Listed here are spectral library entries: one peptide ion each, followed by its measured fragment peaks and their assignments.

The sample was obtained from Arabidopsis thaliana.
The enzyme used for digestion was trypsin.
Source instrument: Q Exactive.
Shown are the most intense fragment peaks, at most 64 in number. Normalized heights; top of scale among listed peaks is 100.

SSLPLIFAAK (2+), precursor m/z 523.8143
147.111 7 y1+
157.061 5 b2-H2O+
157.133 6
159.092 10
166.086 8
172.115 8
173.128 7
175.071 7 b2+
175.119 8
183.149 11
185.165 5
199.180 39
201.123 12 y2-NH3+
211.144 16
213.161 4
217.137 31
219.112 4
223.108 4
227.175 14
229.119 8
242.149 4
245.131 13
255.146 5
263.139 16
270.144 13 b3-H2O+
272.173 10
283.141 5
289.186 5 y3+
324.227 13 LPL internal
359.202 10
380.241 40 y7++
429.249 6
430.194 8
436.251 22 y4+
448.227 9
471.297 5 y9-H2O++
487.303 4
514.340 5
520.716 4
542.331 10 PLIFA internal
543.274 21
549.337 15 y5+
552.271 7
577.296 17
586.369 4
589.259 5
600.383 6
613.364 7
635.349 8
656.363 23
662.423 17 y6+
687.414 27
690.373 12
708.357 6
750.381 5
759.475 100 y7+
769.437 7
800.497 31
821.442 18
836.457 11
877.378 5
914.580 5
934.450 14
961.438 5
Confidence in the match: 99%

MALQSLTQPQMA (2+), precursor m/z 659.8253
159.092 4
170.060 6
175.100 15
187.108 4
198.124 7 QP-CO internal
201.123 6 SL internal
203.084 19 b2+
209.092 6
212.103 3 TQ-H2O internal
221.095 17 y2+
226.118 100 QP internal
228.095 3
230.113 8 TQ internal
242.149 11 LQ internal
248.570 3
285.474 3
313.184 5 ALQ internal
314.150 5
316.169 11 b3+
331.143 9 y3-H2O+
333.195 7
337.149 10
349.153 6 y3+
357.158 18 PQM internal
385.192 9
403.206 5
412.216 7
413.225 3
429.180 12 y4-NH3+
444.227 13 b4+
446.206 63 y4+
498.272 6
531.260 5 b5+
556.251 6
567.773 10
626.334 6 b6-H2O+
644.345 8 b6+
727.379 21 b7-H2O+
746.396 7
849.098 5
855.434 16 b8-H2O+
873.448 23 b8+
922.461 6
996.487 6
1019.213 5
1037.461 6
1134.549 9
1150.523 6
Confidence in the match: 99%

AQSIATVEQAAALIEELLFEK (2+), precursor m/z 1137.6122
173.127 6 SI-CO internal
183.075 6 b2-NH3+
200.102 18 b2+
201.123 8 SI internal
247.142 11
254.148 8 SIA-H2O internal
269.123 24 b3-H2O+
272.157 8 SIA internal
287.134 21 b3+
311.161 8
340.160 5
354.213 6
355.196 11
360.226 11
382.206 18 b4-H2O+
408.224 6
423.223 16 y3+
436.257 8
453.246 8 b5-H2O+
454.266 10
471.254 5 b5+
525.299 6
536.304 14 y4+
554.289 12 b6-H2O+
572.298 6 b6+
583.304 6
635.342 6
649.390 10 y5+
653.357 16 b7-H2O+
671.364 7 b7+
697.376 6
740.412 6
778.429 8 y6+
782.421 14
907.468 25 y7+
940.501 11
955.476 6
999.500 6 b10+
1020.556 21 y8+
1041.544 8
1057.581 7
1070.546 6 b11+
1133.639 24 y9+
1154.619 6
1204.676 34 y10+
1220.631 13
1227.661 13
1275.714 48 y11+
1298.699 10
1321.675 11
1346.748 45 y12+
1369.722 8
1392.711 17
1440.777 14
1474.806 36 y13+
1505.801 9
1539.838 8
1575.812 42
1585.845 13 y14-H2O+
1603.845 100 y14+
1702.912 44 y15+
1750.829 11
1803.957 55 y16+
1874.996 46 y17+
Confidence in the match: 99%